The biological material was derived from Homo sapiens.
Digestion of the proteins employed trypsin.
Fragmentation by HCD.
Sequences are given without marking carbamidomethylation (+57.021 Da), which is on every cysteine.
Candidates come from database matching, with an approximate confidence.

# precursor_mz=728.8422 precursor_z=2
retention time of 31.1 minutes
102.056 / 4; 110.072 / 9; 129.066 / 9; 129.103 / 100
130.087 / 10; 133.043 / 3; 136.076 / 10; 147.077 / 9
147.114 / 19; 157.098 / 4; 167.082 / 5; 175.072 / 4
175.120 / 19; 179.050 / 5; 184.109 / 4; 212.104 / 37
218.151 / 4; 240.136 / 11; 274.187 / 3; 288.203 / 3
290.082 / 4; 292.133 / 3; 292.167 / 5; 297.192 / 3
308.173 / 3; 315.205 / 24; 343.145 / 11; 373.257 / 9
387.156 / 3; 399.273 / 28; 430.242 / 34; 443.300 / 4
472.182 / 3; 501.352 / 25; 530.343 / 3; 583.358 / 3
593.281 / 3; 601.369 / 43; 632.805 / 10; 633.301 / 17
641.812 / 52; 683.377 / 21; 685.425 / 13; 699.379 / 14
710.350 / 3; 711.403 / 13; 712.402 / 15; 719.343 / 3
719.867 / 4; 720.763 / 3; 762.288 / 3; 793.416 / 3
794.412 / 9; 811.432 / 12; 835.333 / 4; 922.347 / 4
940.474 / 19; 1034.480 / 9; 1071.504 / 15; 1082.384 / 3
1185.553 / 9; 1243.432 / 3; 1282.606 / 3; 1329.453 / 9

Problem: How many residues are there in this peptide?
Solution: 13 residues long.

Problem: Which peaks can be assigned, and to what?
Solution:
* 147.114 = y1
* 683.377 = y6
* 811.432 = y7
* 940.474 = y8
* 1071.504 = y9
* 1185.553 = y10
* 593.281 = y10^2+
* 1282.606 = y11
* 641.812 = y11^2+
* 175.072 = b2
* 129.103 = y1-H2O
* 130.087 = y1-NH3
* 793.416 = y7-H2O
* 794.412 = y7-NH3
* 632.805 = y11-H2O^2+
* 633.301 = y11-NH3^2+
* 147.077 = a2
* 343.145 = int PNM
* 102.056 = E immonium
* 136.076 = Y immonium

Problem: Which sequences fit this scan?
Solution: SSPNMEQGSTYKK
Estimated probability: 0.99